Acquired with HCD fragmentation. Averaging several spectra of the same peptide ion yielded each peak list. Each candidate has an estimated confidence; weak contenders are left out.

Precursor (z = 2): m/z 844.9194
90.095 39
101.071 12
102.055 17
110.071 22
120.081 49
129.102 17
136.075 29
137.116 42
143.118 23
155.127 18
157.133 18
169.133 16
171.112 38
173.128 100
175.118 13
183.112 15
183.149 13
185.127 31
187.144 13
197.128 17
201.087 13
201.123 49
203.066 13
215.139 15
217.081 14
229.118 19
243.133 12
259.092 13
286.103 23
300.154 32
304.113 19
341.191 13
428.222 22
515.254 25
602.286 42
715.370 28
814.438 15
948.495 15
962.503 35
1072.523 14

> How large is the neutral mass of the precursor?
It comes to 1687.824 Da, via (m/z − 1.00728) × 2.

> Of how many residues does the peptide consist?
16 residues long.

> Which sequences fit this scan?
SLSDTLEEVLSSSGEK(+8.01)
Match confidence: very strong, 99%

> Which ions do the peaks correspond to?
- 102.06: immonium E
- 137.12: y1-H2O
- 155.13: y1
- 173.13: a2
- 183.11: b2-H2O
- 201.12: b2
- 286.10: SDT-H2O internal
- 304.11: SDT internal
- 341.19: y3
- 428.22: y4
- 515.25: y5
- 602.29: y6
- 715.37: y7
- 814.44: y8
- 1072.52: y10

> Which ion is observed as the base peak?
m/z 173.128 is identified as a2, representing the first 2 residues (SL), charge 1+, minus CO.

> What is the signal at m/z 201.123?
mz=201.123; ion=b2; description=the first 2 residues (SL), charge 1+

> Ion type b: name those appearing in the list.
b2.